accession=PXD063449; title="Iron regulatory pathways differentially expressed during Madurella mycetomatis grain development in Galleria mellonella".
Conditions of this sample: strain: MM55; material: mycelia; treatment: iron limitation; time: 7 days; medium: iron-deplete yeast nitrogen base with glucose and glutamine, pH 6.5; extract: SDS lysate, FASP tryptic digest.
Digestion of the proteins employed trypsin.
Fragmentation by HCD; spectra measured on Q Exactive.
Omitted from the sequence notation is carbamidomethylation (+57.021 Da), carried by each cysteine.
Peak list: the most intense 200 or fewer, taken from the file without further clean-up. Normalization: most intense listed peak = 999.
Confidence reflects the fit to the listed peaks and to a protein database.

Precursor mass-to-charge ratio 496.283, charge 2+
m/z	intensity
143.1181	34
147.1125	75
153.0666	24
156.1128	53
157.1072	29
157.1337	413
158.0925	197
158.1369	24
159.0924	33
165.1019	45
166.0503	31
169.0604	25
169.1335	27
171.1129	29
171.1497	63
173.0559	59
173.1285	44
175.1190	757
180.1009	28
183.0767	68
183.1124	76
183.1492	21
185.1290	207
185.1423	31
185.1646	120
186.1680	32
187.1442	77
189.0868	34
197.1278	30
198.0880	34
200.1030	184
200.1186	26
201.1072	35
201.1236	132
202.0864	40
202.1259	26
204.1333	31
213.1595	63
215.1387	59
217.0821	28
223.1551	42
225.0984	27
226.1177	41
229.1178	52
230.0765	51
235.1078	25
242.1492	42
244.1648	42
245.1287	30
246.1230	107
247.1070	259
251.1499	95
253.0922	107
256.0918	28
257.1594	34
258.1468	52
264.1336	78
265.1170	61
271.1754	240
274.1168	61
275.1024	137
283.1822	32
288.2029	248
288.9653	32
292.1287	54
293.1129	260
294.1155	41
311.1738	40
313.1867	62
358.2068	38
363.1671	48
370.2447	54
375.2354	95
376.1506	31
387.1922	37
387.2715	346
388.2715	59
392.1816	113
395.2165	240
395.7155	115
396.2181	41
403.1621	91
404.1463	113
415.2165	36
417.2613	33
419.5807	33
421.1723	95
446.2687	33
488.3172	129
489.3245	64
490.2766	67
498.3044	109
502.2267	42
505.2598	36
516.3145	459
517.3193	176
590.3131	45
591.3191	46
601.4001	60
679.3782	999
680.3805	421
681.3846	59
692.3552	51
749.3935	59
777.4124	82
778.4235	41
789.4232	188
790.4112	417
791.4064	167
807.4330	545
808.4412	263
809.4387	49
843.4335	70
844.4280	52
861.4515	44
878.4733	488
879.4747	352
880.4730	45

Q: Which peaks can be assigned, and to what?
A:
- 175.1190: y1 +R
- 288.2029: y2 +L
- 387.2715: y3 +V
- 516.3145: y4 +E
- 679.3782: y5 +Y
- 807.4330: y6 +Q
- 878.4733: y7 +A
- 185.1290: b2 +LA
- 313.1867: b3 +Q
- 157.1072: y1-H2O
- 158.0925: y1-NH3
- 271.1754: y2-NH3
- 370.2447: y3-NH3
- 498.3044: y4-H2O
- 789.4232: y6-H2O
- 790.4112: y6-NH3
- 395.2165: y6-H2O++
- 861.4515: y7-NH3
- 157.1337: a2
- 185.1646: internal VL-CO
- 200.1030: internal AQ
- 201.1236: internal EV-CO
- 213.1595: internal VL
- 229.1178: internal EV
- 264.1336: internal QY-CO
- 265.1170: internal YE-CO
- 275.1024: internal YE-H2O
- 292.1287: internal QY
- 293.1129: internal YE
- 363.1671: internal AQY
- 392.1816: internal YEV
- 403.1621: internal QYE-H2O
- 421.1723: internal QYE
- 158.1369: a2 M+1
- 186.1680: internal VL-CO M+1
- 201.1072: internal AQ M+1
- 202.1259: internal EV-CO M+1
- 294.1155: internal YE M+1
- 388.2715: y3 M+1
- 395.7155: y6-H2O++ M+1
- 396.2181: y6-H2O++ M+2
- 517.3193: y4 M+1
- 680.3805: y5 M+1
- 681.3846: y5 M+2
- 808.4412: y6 M+1
- 809.4387: y6 M+2
- 879.4747: y7 M+1
- 880.4730: y7 M+2

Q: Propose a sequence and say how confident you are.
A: LAQYEVLR (0.99)

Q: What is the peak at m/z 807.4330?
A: Identity of m/z 807.4330: y6 - the last 6 residues (QYEVLR), charge 1+.

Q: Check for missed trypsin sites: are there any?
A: None present.